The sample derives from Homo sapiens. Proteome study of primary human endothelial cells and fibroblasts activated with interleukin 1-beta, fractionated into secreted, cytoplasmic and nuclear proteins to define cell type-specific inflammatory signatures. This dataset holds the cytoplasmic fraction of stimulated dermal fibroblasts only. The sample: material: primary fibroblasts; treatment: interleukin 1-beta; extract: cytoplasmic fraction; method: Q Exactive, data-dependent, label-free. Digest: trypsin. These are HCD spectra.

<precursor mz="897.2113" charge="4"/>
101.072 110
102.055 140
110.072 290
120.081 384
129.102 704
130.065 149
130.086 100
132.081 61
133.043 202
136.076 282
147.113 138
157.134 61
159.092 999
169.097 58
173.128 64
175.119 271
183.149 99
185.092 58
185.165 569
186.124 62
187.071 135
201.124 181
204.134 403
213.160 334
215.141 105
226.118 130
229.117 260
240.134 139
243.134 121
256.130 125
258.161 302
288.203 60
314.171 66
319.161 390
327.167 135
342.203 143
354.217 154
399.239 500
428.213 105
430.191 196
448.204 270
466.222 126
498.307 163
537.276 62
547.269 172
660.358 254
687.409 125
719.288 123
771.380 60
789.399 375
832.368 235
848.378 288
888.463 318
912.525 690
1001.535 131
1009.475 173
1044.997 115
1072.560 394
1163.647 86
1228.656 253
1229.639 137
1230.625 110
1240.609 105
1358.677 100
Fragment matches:
147.113 y1
204.134 y2
319.161 y3
448.204 y4
547.269 y5
660.358 y6
789.399 y7
888.463 y8
1072.560 y20^2+
213.160 b2
399.239 b3
498.307 b4
129.102 y1-18
130.086 y1-17
186.124 y2-18
430.191 y4-18
771.380 y7-18
185.165 a2
169.097 int PA
173.128 int SL-28
185.092 int PS
187.071 int GE
201.124 int SL
215.141 int EL-28
229.117 int EV
243.134 int EL
256.130 int PAS
314.171 int EAI
342.203 int IVE
428.213 int PSDK
102.055 immonium E
120.081 immonium F
159.092 immonium W
Best candidate: LVWVPSDKSGFEPASLKEEVGEEAIVELVEN(+0.98)GK - highly likely
Molecular formula: C161H253N37O55 | Calculated monoisotopic mass: 3584.8138 Da | Mass error: +0.6 ppm | Bonds covered: 12 of 32 | Source protein: Myosin-9 (MYH9, P35579) | Protein positions: 31-63 | Order not shown by the fragments: L1-V2, P5-P13, A14-I25